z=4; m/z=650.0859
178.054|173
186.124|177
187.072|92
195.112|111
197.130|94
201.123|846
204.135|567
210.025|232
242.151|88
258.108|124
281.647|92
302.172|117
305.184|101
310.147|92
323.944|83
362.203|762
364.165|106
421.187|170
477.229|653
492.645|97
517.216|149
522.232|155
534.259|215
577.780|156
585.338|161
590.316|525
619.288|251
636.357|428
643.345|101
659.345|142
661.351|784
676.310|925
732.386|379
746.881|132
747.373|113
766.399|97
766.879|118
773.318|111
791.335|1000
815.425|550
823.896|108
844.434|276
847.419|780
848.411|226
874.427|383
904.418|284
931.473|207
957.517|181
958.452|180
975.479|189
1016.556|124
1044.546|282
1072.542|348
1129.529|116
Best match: VTIRDTEHDSVKQLQDAALDGTGK - 0.99
PTMs: none; Elemental formula: C108H181N33O41; Protein: Uncharacterized protein (LtaPh_1500700, A0A640KBX9); Taxon: Leishmania tarentolae; Precursor neutral mass: 2596.314 Da; Stretches of unproven order: V1-T2, I3-D5, T6-E7, H8-D9, V11-L14, G23-K24
Interpreted peaks: {"186.124": "y_2-H2O", "187.072": "internal DA", "201.123": "b_2", "204.135": "y_2", "242.151": "internal QL", "258.108": "internal DAA", "305.184": "y_3", "362.203": "y_4", "477.229": "y_5", "534.259": "b_9(2+)", "577.780": "b_10(2+)", "585.338": "b_5", "590.316": "y_6", "643.345": "y_7-H2O", "661.351": "y_7", "732.386": "y_8", "746.881": "b_13-NH3(2+)", "815.425": "b_7", "847.419": "y_9", "958.452": "y_10-NH3", "975.479": "y_10"}

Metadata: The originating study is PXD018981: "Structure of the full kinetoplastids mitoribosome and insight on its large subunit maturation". Species in the dataset: Leishmania tarentolae and Trypanosoma cruzi cruzi. Enzyme: trypsin. Measurements were performed with Q Exactive as the instrument.